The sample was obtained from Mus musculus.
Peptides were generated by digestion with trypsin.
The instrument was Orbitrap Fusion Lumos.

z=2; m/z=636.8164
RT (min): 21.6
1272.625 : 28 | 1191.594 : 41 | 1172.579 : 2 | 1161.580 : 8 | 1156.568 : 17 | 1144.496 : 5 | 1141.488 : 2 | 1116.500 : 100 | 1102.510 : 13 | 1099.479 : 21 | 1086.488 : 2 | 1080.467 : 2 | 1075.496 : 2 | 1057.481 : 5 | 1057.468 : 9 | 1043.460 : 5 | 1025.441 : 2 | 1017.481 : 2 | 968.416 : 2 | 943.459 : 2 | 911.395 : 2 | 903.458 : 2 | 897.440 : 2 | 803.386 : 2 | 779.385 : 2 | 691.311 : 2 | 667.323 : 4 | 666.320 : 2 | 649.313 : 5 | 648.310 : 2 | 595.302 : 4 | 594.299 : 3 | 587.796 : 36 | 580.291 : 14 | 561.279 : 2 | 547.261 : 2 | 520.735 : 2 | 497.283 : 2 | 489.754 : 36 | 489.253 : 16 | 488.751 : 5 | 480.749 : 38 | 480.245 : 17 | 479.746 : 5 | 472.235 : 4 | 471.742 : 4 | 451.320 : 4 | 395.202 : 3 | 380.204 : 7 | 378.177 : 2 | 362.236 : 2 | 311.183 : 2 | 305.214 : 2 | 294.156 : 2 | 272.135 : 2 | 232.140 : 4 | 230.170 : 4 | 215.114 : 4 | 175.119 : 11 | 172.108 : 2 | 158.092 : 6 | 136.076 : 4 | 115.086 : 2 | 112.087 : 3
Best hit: [TMTpro]-GGYGSGGGSGGR
Match probability: 0.85
Other contenders: another sequence or form (0.15)
PTMs: a TMTpro tag on the N-terminus | Theoretical neutral mass: 1271.6179 Da | Intensity explained: 13% | Bonds covered: 6 of 11 | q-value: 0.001 | Source protein: Keratin, type II cytoskeletal 2 epidermal (KRT2, P35908) | Position in protein: 561-572 | Specificity: one end was not made by the enzyme | Order taken from the database: G2-Y3, G4-S5, S9-G10
Identified fragments:
1272.625 : 28 prec+ | 1191.594 : 41 ? | 1172.579 : 2 ? | 1161.580 : 8 ? | 1156.568 : 17 ? | 1144.496 : 5 ? | 1141.488 : 2 ? | 1116.500 : 100 ? | 1102.510 : 13 ? | 1099.479 : 21 ? | 1086.488 : 2 ? | 1080.467 : 2 ? | 1075.496 : 2 ? | 1057.481 : 5 ? | 1057.468 : 9 ? | 1043.460 : 5 ? | 1025.441 : 2 ? | 1017.481 : 2 ? | 968.416 : 2 ? | 943.459 : 2 ? | 911.395 : 2 y11+ | 903.458 : 2 ? | 897.440 : 2 b8+ | 803.386 : 2 ? | 779.385 : 2 ? | 691.311 : 2 y9+ | 667.323 : 4 ? | 666.320 : 2 ? | 649.313 : 5 ? | 648.310 : 2 ? | 595.302 : 4 ? | 594.299 : 3 ? | 587.796 : 36 ? | 580.291 : 14 ? | 561.279 : 2 ? | 547.261 : 2 y7+ | 520.735 : 2 ? | 497.283 : 2 ? | 489.754 : 36 ? | 489.253 : 16 ? | 488.751 : 5 ? | 480.749 : 38 ? | 480.245 : 17 ? | 479.746 : 5 ? | 472.235 : 4 ? | 471.742 : 4 ? | 451.320 : 4 ? | 395.202 : 3 ? | 380.204 : 7 ? | 378.177 : 2 ? | 362.236 : 2 b1+ | 311.183 : 2 ? | 305.214 : 2 tag ion | 294.156 : 2 ? | 272.135 : 2 y3-NH3+ | 232.140 : 4 y2+ | 230.170 : 4 ? | 215.114 : 4 y2-NH3+ | 175.119 : 11 y1+ | 172.108 : 2 ? | 158.092 : 6 y1-NH3+ | 136.076 : 4 immonium Y | 115.086 : 2 ? | 112.087 : 3 immonium R-NH3